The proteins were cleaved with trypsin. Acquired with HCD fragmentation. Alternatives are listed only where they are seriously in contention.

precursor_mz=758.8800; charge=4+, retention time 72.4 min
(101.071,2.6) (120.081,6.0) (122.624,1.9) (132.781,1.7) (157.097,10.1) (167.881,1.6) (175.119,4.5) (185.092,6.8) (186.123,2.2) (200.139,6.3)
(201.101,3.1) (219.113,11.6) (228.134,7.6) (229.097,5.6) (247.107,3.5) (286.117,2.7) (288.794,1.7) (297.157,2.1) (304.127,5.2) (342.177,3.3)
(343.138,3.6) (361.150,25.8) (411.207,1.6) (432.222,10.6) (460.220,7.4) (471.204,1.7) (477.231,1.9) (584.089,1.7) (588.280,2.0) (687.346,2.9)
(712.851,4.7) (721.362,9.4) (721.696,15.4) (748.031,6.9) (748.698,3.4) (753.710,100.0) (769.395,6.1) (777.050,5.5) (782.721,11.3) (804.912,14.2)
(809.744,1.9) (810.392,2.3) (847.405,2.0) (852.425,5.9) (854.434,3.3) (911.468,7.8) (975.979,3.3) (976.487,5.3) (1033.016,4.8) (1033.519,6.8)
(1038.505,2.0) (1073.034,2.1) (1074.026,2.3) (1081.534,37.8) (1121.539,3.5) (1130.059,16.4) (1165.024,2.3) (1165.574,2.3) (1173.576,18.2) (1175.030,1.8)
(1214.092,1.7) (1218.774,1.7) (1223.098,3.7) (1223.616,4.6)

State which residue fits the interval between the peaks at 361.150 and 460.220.
The distance between the peaks is 99.070, which fits the residue mass of valine (V), 99.068.

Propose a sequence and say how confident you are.
(ac)-GFGGVQVSPPNENVAIHNPFRPWWER, confident

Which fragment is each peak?
753.710 -> y18(3+), 1081.534 -> y17(2+), 361.150 -> b4, 1130.059 -> y18(2+), 721.696 -> y17(3+) 13C, 804.912 -> y12(2+), 219.113 -> a2, 782.721 -> y19(3+), 432.222 -> a5, 157.097 -> int. GV, 721.362 -> y17(3+), 911.468 -> y14(2+), 228.134 -> int. VQ, 460.220 -> b5, 185.092 -> int. SP, 1033.519 -> y16(2+) 13C, 200.139 -> int. VQ-CO, 769.395 -> y11(2+), 120.081 -> imm F, 229.097 -> b2-H2O, 976.487 -> y15(2+) 13C, 304.127 -> b3, 1033.016 -> y16(2+), 712.851 -> y10(2+), 175.119 -> y1, 1223.098 -> y20(2+), 343.138 -> b4-H2O, 247.107 -> b2, 342.177 -> int. GGVQ, 975.979 -> y15(2+), 854.434 -> y13(2+), 687.346 -> b7, 286.117 -> b3-H2O, 101.071 -> imm Q, 1073.034 -> y17-NH3(2+), 588.280 -> b6, 1214.092 -> y20-H2O(2+)